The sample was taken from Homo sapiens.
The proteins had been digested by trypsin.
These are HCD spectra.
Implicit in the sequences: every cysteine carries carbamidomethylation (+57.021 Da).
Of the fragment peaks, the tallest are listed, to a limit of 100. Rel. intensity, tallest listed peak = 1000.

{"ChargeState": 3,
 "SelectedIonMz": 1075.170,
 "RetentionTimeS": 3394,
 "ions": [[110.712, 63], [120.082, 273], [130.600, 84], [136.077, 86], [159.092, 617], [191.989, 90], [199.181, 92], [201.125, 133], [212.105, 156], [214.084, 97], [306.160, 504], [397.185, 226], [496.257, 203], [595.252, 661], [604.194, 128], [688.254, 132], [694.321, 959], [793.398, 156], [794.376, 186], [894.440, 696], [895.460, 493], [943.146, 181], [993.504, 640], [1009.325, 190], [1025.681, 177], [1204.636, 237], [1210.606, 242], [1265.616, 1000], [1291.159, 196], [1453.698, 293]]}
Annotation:
ion	m/z
Imm-F	120.082
Imm-W	159.092
int. VT	201.125
b2	212.105
y2	306.160
b4	397.185
b5	496.257
y5	595.252
y6	694.321
y7	793.398
y8	894.440
y9	993.504
y12	1265.616
Putative peptide: NPNAVVTLEN[+0.9840]WQFEEWGSQVTVVSSDMR
Posterior probability: 0.45
Competing matches: NPNAVVTLENWQ[+0.9840]FEEWGSQVTVVSSDMR (0.35); NPNAVVTLENWQFEEWGSQVTVVSSDMR with an M+1 precursor (0.10)